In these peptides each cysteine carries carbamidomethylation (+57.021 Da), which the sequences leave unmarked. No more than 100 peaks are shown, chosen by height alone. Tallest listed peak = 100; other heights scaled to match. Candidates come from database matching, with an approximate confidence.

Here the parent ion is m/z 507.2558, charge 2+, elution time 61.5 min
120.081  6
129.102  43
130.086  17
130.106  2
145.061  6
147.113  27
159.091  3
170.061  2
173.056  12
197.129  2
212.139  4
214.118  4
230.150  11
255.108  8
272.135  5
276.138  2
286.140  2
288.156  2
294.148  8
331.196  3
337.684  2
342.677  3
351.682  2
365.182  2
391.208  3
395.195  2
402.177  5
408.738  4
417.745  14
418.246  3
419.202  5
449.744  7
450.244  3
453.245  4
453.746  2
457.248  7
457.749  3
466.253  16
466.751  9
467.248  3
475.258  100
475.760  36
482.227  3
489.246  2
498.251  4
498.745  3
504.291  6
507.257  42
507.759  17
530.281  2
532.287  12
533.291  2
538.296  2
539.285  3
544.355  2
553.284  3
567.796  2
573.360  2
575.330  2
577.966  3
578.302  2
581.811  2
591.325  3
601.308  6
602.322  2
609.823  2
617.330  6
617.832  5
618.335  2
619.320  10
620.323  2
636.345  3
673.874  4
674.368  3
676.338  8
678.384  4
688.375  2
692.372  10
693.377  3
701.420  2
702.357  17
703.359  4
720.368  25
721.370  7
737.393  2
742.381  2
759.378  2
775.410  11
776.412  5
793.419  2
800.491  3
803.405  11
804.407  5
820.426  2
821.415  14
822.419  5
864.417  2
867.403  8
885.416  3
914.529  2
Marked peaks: 147.113: y1, 294.148: y2, 395.195: y3, 482.227: y4, 742.381: y6, 449.744: y7^2, 272.135: b2, 419.202: b3, 532.287: b4, 619.320: b5, 720.368: b6, 867.403: b7, 129.102: y1-18, 130.086: y1-17, 230.150: y2-64, 276.138: y2-18, 331.196: y3-64, 678.384: y6-64, 417.745: y7-64^2, 255.108: b2-17, 402.177: b3-17, 601.308: b5-18, 702.357: b6-18, 351.682: b6-18^2, 803.405: b7-64, 391.208: a3, 504.291: a4, 591.325: a5, 692.372: a6, 475.258: precursor-64^2, 498.251: precursor-18^2, 498.745: precursor-17^2, 507.257: precursor^2, 120.081: F immonium, 130.106: y1-18+i, 418.246: y7-64^2+i, 450.244: y7^2+i, 475.760: precursor-64^2+i, 507.759: precursor^2+i, 533.291: b4+i, 620.323: b5+i, 693.377: a6+i, 703.359: b6-18+i, 721.370: b6+i, 804.407: b7-64+i
Sequences that fit:
1. DRFLSTM(+15.99)K (confidence 99%)
PTMs: oxidation on M7
Chemical formula: C43H72N12O14S
Monoisotopic mass: 1012.5012 Da
Bond coverage: 7 of 7
Precursor neutral mass: 1012.497 Da
Specificity: one end was not made by the enzyme
Order not shown by the fragments: none

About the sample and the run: The enzyme used for digestion was trypsin. The instrument was Orbitrap Exploris 480, and the fragmentation method was HCD.